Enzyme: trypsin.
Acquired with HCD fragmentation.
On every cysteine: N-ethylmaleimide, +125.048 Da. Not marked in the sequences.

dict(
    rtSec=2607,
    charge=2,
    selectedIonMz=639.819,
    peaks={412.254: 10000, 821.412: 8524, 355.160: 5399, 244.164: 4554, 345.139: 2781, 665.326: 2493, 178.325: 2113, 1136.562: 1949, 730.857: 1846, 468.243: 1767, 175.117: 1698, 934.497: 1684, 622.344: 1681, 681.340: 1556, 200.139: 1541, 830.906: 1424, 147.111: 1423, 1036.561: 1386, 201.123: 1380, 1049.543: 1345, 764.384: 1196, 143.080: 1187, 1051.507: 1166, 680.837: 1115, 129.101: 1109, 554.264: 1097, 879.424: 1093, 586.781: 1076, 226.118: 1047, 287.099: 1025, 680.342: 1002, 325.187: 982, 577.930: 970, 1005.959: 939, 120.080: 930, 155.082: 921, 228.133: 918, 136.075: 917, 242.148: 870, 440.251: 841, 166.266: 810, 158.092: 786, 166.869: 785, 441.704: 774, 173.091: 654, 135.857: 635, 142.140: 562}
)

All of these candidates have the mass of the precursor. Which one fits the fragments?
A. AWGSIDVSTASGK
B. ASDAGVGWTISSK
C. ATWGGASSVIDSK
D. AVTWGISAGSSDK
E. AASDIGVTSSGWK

E, namely AASDIGVTSSGWK.

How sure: 99%
Labelled peaks:
  821.412 y8
  345.139 b4
  665.326 y6
  1136.562 y11
  934.497 y9
  147.111 y1
  1049.543 y10
  764.384 y7
  143.080 b2
  129.101 y1-H2O